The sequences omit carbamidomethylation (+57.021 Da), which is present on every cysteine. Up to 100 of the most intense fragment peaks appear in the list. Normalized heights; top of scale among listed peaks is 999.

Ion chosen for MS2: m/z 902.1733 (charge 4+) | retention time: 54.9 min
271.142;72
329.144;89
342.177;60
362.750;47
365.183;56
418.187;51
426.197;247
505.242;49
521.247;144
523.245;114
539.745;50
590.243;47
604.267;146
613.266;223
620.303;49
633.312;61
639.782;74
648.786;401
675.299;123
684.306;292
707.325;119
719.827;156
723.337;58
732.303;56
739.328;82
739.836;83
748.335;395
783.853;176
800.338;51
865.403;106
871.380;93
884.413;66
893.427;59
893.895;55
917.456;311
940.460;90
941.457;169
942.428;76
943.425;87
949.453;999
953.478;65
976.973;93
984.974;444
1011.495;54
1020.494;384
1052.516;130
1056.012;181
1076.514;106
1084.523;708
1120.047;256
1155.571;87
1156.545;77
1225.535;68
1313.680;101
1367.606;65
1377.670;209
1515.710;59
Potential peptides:
  SSGPPPPSGTSGSEAAAGAAAPASQHPATGTGAVQTEAM[Oxidation]K | 90%
Calculated monoisotopic mass: 3604.6700 Da
Share of listed intensity explained: 59%
Backbone bonds with an ion: 18 of 39
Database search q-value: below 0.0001
Taxon: Cricetulus griseus
Observed mass: 3604.664 Da
Ion assignments: internal AAAG = 271.142 | b4 = 329.144 | y3 = 365.183 | b5 = 426.197 | b6-H2O = 505.242 | internal PASQH = 521.247 | b6 = 523.245 | b7 = 620.303 | y19^3 = 633.312 | b8 = 707.325 | y6 = 723.337 | b10 = 865.403 | y8 = 893.427 | y19-CH4SO^2 = 917.456 | y19-H2O^2 = 940.460 | y19^2 = 949.453 | y20^2 = 984.974 | y21-H2O^2 = 1011.495 | y21^2 = 1020.494 | y23-CH4SO^2 = 1052.516 | y22^2 = 1056.012 | y23^2 = 1084.523 | y24^2 = 1120.047 | y25^2 = 1155.571 | b14 = 1225.535 | b16 = 1367.606 | y14 = 1377.670

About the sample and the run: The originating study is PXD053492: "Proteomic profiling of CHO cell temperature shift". Derived from Cricetulus griseus. The study asks how lowering culture temperature changes the proteome of a monoclonal antibody-producing CHO-K1 cell line. Shake-flask cultures were grown at 37 °C, and after 48 h some flasks were shifted to 31 °C while the others stayed at 37 °C. Cells were sampled for label-free LC-MS/MS proteomics. Sample details: strain: CHO-K1 (monoclonal antibody producing); material: cells; medium: SFM-II; treatment: 37 °C (no shift). For digestion, trypsin was used. Mass spectrometer: Orbitrap Eclipse. Fragmentation method: HCD.